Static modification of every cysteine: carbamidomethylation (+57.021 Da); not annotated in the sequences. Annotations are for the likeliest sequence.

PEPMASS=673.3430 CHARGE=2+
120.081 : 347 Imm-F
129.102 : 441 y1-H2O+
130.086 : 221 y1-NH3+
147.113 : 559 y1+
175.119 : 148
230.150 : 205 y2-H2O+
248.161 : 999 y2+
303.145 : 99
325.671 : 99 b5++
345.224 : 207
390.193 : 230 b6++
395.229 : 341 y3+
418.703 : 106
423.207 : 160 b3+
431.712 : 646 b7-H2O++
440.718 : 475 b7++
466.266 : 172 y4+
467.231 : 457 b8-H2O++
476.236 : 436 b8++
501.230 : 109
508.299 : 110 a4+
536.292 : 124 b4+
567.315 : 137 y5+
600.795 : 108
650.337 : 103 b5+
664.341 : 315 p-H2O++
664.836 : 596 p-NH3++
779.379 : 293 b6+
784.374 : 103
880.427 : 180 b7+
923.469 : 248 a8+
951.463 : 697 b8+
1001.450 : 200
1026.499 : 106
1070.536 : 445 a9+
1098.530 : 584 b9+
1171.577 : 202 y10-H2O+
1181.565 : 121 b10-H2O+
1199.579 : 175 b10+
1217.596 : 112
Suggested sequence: REHINETAFTK 0.90
Molecular formula: C58H92N18O19; Monoisotopic mass: 1344.6786 Da; Precursor mass error: -5.3 ppm; Share of listed intensity explained: 89%; Bonds covered: 8 of 10; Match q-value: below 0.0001; Precursor neutral mass: 1344.671 Da; Residues whose order the peaks leave open: R1-H3

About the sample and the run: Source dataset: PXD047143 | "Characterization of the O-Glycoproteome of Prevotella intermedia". Species sampled: Prevotella intermedia ATCC 25611 = DSM 20706. Conditions of this sample: strain: ATCC 25611. The sample was digested using trypsin. Instrument of acquisition: Orbitrap Fusion Lumos.